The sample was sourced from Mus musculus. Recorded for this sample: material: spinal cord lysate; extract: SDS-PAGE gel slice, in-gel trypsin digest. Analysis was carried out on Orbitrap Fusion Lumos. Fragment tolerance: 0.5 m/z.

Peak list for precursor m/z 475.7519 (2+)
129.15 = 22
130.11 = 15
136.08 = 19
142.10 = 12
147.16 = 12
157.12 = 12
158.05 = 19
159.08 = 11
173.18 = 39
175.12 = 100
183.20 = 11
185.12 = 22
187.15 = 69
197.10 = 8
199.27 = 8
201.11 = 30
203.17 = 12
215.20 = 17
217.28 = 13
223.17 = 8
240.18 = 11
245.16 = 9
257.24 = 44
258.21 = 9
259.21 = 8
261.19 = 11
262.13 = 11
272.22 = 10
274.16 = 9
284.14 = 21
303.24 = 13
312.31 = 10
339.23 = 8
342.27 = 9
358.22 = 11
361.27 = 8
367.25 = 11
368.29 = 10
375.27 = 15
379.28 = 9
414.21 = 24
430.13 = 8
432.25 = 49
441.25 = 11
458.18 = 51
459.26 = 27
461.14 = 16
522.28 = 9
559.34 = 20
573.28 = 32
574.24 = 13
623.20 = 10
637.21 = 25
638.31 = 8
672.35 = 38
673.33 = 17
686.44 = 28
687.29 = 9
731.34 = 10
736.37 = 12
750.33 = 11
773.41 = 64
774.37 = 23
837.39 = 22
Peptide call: ISLDM[Oxidation]LSR (high, 95%)
Formula: C39H71N11O14S | Calculated monoisotopic mass: 949.4903 Da | Matched intensity: 27% | Cleavages seen: 7 of 7 | Species: Mus musculus | Order not shown by the fragments: none
Peaks accounted for: 157.12 y1-H2O+; 158.05 y1-NH3+; 173.18 a2+; 175.12 y1+; 183.20 b2-H2O+; 201.11 b2+; 245.16 y2-NH3+; 262.13 y2+; 358.22 y3-NH3+; 375.27 y3+; 522.28 y4+; 637.21 y5+; 638.31 y5+ isotope; 750.33 y6+; 837.39 y7+